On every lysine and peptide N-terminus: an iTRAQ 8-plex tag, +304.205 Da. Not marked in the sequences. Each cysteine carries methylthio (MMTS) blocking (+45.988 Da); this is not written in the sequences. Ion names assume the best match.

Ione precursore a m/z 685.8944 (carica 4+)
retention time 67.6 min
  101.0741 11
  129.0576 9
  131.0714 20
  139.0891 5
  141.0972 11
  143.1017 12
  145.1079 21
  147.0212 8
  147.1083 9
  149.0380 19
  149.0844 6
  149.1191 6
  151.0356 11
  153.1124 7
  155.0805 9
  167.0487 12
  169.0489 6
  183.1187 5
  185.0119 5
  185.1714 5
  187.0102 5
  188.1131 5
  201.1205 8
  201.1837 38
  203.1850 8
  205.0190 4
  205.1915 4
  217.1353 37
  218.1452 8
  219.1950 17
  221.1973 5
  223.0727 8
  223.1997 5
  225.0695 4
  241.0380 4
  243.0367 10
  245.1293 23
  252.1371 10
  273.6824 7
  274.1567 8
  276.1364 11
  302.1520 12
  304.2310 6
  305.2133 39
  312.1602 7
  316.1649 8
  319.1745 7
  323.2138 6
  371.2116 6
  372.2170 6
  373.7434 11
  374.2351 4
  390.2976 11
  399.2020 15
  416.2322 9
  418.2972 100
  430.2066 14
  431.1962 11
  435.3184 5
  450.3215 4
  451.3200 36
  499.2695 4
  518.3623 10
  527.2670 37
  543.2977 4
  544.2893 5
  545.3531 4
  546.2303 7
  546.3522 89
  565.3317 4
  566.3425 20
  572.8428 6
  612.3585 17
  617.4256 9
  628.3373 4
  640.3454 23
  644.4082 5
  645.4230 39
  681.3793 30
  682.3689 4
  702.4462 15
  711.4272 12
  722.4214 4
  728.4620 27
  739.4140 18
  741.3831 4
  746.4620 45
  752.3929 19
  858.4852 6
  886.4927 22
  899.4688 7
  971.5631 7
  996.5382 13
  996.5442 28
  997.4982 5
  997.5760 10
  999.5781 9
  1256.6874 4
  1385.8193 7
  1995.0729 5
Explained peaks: 451.3200 y1+ | 566.3425 y2+ | 681.3793 y3+ | 899.4688 y5+ | 996.5382 y6+ | 1256.6874 y8+ | 1995.0729 y15+ | 418.2972 b1+ | 546.3522 b2+ | 645.4230 b3+ | 746.4620 b4+ | 1385.8193 b10+ | 728.4620 b4-H2O+ | 390.2976 a1+ | 518.3623 a2+ | 617.4256 a3+ | 302.1520 internal PGF | 316.1649 internal PFA | 399.2020 internal PPGF | 430.2066 internal PGFQ | 640.3454 internal PPGFQL | 305.2133 tag ion
Candidates:
* IQVTPPGFQLVFLPFADDK [99%]
Formula: C117[13C]14H202N28[15N]2O33 | Calculated mass: 2739.5461 Da | Mass error: +0.9 ppm | Cleavages seen: 11 of 18 | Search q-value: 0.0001 | Source protein: X-ray repair cross-complementing protein 6 (XRCC6, P12956) | Protein's organism: Homo sapiens | Measured neutral mass: 2739.548 Da

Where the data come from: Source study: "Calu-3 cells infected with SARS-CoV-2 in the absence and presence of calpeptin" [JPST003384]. Sample: Homo sapiens. The sample: strain: Calu-3; material: cells. Cleavage enzyme: trypsin. The mass spectrometer used for acquisition was TripleTOF 5600.